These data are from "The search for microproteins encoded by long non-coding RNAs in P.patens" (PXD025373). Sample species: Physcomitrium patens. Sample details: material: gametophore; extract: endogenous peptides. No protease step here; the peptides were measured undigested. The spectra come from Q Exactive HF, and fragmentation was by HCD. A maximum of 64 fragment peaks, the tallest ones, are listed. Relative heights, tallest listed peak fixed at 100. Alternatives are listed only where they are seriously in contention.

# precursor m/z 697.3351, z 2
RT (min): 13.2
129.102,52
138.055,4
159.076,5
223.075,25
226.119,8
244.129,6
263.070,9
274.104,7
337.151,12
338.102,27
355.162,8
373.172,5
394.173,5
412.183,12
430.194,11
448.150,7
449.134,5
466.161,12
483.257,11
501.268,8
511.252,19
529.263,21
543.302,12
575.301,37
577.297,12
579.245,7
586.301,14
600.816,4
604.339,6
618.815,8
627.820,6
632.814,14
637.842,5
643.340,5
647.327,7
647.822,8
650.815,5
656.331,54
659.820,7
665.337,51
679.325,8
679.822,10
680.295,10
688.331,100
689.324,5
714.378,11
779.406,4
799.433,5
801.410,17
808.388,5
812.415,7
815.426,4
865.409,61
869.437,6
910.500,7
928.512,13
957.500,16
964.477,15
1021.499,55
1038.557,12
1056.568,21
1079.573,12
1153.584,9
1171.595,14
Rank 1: EDKGVGKTLQDM(ox)G
P(correct): 0.99
Modifications: oxidation on M12; Formula: C56H96N16O23S; Theoretical neutral mass: 1392.6555 Da; Precursor mass error: +0.1 ppm; Cleavages seen: 12 of 12; Species: Physcomitrium patens; Neutral mass: 1392.656 Da
Fragment matches:
ion	m/z
y(2)	223.075
y(3)	338.102
y(4)	466.161
y(5)	579.245
y(6)	680.295
y(7)	808.388
y(8)	865.409
y(9)	964.477
y(10)	1021.499
y(10)(2+)	511.252
y(11)(2+)	575.301
y(12)(2+)	632.814
b(3)	373.172
b(4)	430.194
b(5)	529.263
b(7)	714.378
b(8)	815.426
b(9)	928.512
b(10)	1056.568
b(11)	1171.595
b(11)(2+)	586.301
b(12)(2+)	659.820
y(2)-64	159.076
y(3)-64	274.104
y(4)-18	448.150
y(4)-17	449.134
y(8)-64	801.410
y(10)-64	957.500
y(11)-64(2+)	543.302
y(12)-64(2+)	600.816
b(3)-18	355.162
b(4)-18	412.183
b(9)-18	910.500
b(10)-18	1038.557
b(11)-18	1153.584
b(11)-18(2+)	577.297
b(12)-18(2+)	650.815
a(5)	501.268
precursor-64(2+)	665.337
precursor-18(2+)	688.331
internal-DK	244.129
internal-DM(ox)	263.070